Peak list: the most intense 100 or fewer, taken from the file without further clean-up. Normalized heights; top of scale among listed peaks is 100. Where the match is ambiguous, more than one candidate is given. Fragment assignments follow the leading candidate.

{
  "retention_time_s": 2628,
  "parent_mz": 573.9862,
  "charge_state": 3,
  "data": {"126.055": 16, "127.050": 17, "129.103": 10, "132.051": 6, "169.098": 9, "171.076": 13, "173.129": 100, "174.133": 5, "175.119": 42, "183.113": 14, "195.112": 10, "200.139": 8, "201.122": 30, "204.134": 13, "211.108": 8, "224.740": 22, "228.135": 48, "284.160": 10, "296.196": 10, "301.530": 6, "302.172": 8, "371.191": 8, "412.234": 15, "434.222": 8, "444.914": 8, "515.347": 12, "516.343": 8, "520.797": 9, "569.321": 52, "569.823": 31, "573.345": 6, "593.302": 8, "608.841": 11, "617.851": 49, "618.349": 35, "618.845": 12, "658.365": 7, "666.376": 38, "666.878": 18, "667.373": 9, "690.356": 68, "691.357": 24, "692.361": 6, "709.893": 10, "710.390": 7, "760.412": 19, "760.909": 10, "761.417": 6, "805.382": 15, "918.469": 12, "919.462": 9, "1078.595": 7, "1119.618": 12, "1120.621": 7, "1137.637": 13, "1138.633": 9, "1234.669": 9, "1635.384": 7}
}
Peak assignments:
175.119  y1 +R
515.347  y4 +ALR
520.797  y9 2+
1137.637  y10 +P
569.321  y10 2+
617.851  y11 2+ +P
666.376  y12 2+ +P
709.893  y13 2+ +S
760.412  y14 2+ +T
201.122  b2 +SI
302.172  b3 +T
1119.618  y10-H2O
608.841  y11-H2O 2+
183.113  b2-H2O
284.160  b3-H2O
371.191  b4-H2O
173.129  a2
195.112  internal-PP
174.133  a2 isotope
569.823  y10 2+ isotope
618.349  y11 2+ isotope
666.878  y12 2+ isotope
710.390  y13 2+ isotope
760.909  y14 2+ isotope
761.417  y14 2+ 2nd isotope
1120.621  y10-H2O isotope
1138.633  y10 isotope
Candidate: SITSPPPPEALDALRR
Estimated probability: 99%
Modifications: none
Calculated mass: 1718.9315 Da
Precursor mass error: +3.0 ppm
Intensity explained: 58%
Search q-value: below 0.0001
Protein's organism: Streptomyces peucetius
Order not shown by the fragments: S1-I2, P8-D12, A13-R15
Likely also present: LNIDPAFAER [z=2] - b2 228.135, y5 593.302, y6 690.356, y7 805.382, y8 918.469

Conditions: Origin (species): Streptomyces peucetius subsp. caesius. Cleaved with trypsin. Data were collected with HCD fragmentation on Q Exactive HF.